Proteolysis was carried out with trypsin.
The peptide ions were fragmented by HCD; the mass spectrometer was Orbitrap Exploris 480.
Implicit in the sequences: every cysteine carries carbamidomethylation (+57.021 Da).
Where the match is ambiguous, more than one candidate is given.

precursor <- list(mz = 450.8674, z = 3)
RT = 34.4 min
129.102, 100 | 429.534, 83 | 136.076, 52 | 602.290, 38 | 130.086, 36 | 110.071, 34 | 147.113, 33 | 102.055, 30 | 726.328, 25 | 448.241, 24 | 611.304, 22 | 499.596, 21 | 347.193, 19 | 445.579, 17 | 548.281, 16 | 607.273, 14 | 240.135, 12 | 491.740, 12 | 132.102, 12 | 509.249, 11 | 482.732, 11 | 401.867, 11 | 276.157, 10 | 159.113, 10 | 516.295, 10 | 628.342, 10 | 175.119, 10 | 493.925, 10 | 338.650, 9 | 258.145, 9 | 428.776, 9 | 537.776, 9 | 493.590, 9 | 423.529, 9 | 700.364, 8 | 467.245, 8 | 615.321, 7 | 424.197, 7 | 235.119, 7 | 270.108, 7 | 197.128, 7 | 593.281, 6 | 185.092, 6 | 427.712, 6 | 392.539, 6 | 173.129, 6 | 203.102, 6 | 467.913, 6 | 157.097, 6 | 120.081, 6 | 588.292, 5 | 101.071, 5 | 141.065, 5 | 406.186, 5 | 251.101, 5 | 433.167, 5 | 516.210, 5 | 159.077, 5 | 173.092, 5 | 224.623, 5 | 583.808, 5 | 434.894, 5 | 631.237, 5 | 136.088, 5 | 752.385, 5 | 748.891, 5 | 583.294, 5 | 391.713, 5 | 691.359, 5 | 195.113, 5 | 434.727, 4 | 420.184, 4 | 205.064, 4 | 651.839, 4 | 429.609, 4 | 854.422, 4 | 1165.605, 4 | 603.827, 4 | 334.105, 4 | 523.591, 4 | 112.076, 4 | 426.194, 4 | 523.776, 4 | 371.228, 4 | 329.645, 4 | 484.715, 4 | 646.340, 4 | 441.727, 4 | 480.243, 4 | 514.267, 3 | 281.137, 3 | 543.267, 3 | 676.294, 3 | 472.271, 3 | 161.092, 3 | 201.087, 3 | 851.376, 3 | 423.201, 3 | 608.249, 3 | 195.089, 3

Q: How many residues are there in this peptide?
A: A total of 11 residues.

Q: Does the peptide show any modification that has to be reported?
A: Yes: oxidation on M1.

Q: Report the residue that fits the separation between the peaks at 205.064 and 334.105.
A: Measured gap 129.041 versus residue mass 129.043: a match to glutamate (E).

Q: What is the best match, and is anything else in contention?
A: M[Oxidation]GEYKDYTAEK
Estimated probability: 99%

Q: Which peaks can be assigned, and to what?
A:
* 129.102 = y1-H2O
* 429.534 = p-CH4SO^3
* 136.076 = imm(Y)
* 602.290 = y10^2
* 130.086 = y1-NH3
* 147.113 = y1
* 102.055 = imm(E)
* 726.328 = y6
* 448.241 = y4
* 611.304 = y5
* 347.193 = y3
* 509.249 = y8^2
* 276.157 = y2
* 258.145 = y2-H2O
* 270.108 = b3-CH4SO
* 593.281 = y10-H2O^2
* 427.712 = y7^2
* 141.065 = b2-CH4SO
* 224.623 = y4^2
* 205.064 = b2
* 854.422 = y7
* 334.105 = b3
* 676.294 = b6-CH4SO
* 608.249 = b5-NH3